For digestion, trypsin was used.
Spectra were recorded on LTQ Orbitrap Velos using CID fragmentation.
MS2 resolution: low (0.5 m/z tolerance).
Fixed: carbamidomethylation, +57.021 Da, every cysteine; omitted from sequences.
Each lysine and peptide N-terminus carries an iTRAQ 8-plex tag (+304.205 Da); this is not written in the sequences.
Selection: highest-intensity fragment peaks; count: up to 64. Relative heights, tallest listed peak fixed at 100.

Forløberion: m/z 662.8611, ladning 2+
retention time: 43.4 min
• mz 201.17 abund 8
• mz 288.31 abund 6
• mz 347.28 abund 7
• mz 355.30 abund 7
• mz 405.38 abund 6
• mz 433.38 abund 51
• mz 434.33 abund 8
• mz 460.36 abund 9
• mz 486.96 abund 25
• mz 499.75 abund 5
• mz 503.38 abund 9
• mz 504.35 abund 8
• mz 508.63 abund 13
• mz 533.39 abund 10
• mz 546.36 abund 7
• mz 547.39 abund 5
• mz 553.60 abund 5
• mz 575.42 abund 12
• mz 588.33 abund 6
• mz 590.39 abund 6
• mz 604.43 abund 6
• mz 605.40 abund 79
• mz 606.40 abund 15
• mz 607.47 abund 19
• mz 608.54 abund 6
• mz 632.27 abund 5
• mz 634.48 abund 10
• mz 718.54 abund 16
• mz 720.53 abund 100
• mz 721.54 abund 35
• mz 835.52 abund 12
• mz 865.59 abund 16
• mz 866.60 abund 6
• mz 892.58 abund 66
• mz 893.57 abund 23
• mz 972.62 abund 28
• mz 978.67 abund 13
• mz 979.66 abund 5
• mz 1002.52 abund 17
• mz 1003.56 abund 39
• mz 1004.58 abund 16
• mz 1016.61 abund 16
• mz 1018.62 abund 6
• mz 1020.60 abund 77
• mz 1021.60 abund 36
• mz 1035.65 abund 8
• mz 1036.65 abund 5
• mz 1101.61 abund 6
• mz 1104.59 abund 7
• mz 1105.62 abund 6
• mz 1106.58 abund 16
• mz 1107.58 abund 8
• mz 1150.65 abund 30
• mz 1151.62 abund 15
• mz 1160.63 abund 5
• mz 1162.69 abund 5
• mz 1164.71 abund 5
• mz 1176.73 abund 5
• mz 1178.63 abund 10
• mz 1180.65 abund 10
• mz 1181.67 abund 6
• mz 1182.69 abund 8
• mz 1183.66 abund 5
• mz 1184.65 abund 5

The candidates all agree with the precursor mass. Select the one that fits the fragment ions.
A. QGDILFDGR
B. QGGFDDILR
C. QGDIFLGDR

C, which is QGDIFLGDR. b and y ions matched to peaks: 10 for A, 6 for B and 13 for C.

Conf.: 0.99
Peak labels: 347.28 = y3; 460.36 = y4; 607.47 = y5; 720.53 = y6; 835.52 = y7; 892.58 = y8; 433.38 = b1; 605.40 = b3; 718.54 = b4; 865.59 = b5; 978.67 = b6; 1035.65 = b7; 1150.65 = b8; 590.39 = y5-NH3; 588.33 = b3-NH3; 1018.62 = b7-NH3; 405.38 = a1; 434.33 = b1 isotope; 606.40 = b3 isotope; 608.54 = y5 isotope; 721.54 = y6 isotope; 866.60 = b5 isotope; 893.57 = y8 isotope; 979.66 = b6 isotope; 1036.65 = b7 isotope; 1151.62 = b8 isotope